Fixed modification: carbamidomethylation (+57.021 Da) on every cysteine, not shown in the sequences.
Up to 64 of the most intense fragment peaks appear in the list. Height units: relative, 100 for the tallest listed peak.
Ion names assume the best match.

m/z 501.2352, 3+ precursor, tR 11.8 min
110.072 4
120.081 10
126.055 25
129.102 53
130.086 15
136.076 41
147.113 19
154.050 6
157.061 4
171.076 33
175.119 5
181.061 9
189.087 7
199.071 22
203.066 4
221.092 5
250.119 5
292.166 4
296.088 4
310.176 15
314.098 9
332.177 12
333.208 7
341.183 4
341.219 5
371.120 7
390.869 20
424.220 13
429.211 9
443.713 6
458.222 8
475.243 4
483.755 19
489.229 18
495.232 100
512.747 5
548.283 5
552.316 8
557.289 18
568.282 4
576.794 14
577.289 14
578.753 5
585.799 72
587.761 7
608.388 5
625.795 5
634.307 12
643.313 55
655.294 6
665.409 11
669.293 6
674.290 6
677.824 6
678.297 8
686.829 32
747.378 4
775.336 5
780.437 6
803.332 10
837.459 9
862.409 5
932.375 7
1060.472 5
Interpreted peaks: {"147.113": "y1 +K", "310.176": "y2 +Y", "424.220": "y3 +N", "552.316": "y4 +K", "341.183": "y5^2 +E", "483.755": "y7^2 +RE", "557.289": "y8^2 +F", "585.799": "y9^2 +G", "390.869": "y9^3", "643.313": "y10^2 +D", "429.211": "y10^3", "686.829": "y11^2 +S", "458.222": "y11^3", "678.297": "b11^2", "129.102": "y1-H2O", "130.086": "y1-NH3", "292.166": "y2-H2O", "332.177": "y5-H2O^2", "475.243": "y7-NH3^2", "548.283": "y8-H2O^2", "576.794": "y9-H2O^2", "577.289": "y9-NH3^2", "634.307": "y10-H2O^2", "677.824": "y11-H2O^2", "199.071": "b2-H2O", "314.098": "b3-H2O", "371.120": "b4-H2O", "674.290": "b6-H2O", "803.332": "b7-H2O", "932.375": "b8-H2O", "1060.472": "b9-H2O", "587.761": "b10-H2O^2", "669.293": "b11-H2O^2", "189.087": "a2", "495.232": "precursor-H2O^3", "203.066": "int(SD)", "120.081": "imm(F)", "136.076": "imm(Y)"}
Call: ESDGFREEKNYK 99%
Modified residues: none | Matched intensity: 77% | From protein: Bcl-2-associated transcription factor 1 (BCLAF1, Q9NYF8) | Protein positions: 449-460 | Organism: Homo sapiens | Residues the ladder does not order: R6-E7

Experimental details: The origin of the sample is Homo sapiens. Sample conditions: strain: HEK293T; material: cells; treatment: MAGED2 wild type bait; genotype: MAGED2 wild type. Digestion of the proteins employed trypsin. The peptide ions were fragmented by HCD.